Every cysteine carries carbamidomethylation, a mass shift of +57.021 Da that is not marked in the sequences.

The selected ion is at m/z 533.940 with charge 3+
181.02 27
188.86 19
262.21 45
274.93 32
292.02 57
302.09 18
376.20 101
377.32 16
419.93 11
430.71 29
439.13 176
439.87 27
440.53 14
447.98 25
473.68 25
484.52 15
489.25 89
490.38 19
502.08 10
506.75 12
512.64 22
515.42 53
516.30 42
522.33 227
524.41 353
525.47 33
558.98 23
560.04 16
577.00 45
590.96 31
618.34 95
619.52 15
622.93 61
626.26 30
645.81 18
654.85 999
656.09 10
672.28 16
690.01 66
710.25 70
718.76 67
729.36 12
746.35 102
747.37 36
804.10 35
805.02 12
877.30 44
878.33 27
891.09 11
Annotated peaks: b2 292.02 | y11++ 590.96 | y13++ 654.85
Call: YQGAAM(+15.99)TTVDKSALK, 90%
Explained intensity: 33% | Backbone bonds with an ion: 2 of 14 | Source protein: Formate/nitrite transporter FocA (FNT family) (C8U37_101174, A0A2T5IR80) | Organism: Trichococcus patagoniensis

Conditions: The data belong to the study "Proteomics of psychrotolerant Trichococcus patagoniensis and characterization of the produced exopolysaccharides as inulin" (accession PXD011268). The sample is from Trichococcus patagoniensis. Sample conditions: strain: DSM 18806T; material: cells; treatment: growth at 30 °C; extract: French press lysate, in-gel tryptic digest; fraction: gel slice d. The proteins underwent trypsin digestion. Recorded with CID fragmentation (instrument: LTQ Orbitrap). Fragment masses are of low resolution, good to about 0.5 m/z.